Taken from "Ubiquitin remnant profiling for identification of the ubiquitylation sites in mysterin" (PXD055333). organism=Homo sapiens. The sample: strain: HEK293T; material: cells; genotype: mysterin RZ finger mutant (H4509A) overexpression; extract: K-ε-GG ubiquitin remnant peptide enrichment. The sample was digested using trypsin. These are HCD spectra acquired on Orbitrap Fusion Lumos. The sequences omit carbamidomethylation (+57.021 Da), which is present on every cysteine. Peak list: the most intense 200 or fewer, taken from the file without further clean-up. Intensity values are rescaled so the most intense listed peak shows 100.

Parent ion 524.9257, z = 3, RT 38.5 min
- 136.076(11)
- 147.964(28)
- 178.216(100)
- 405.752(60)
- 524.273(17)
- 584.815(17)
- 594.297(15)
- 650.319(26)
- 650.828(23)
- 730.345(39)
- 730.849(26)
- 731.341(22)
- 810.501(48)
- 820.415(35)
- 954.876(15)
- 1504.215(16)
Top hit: ICMNEDPAK[GG]RPK
Certainty: tentative
Lower-ranked matches: ICMNEDPAKRPK[GG] (speculative)
Protein match: Scaffold protein ILK (ILK, Q13418); Location: 427-438
Identified fragments, assuming the first: y6^2 at 405.75; y6 at 810.50; y11^2 at 730.35; y11^2 isotope at 730.85; y10^2 at 650.32; y9^2 at 584.82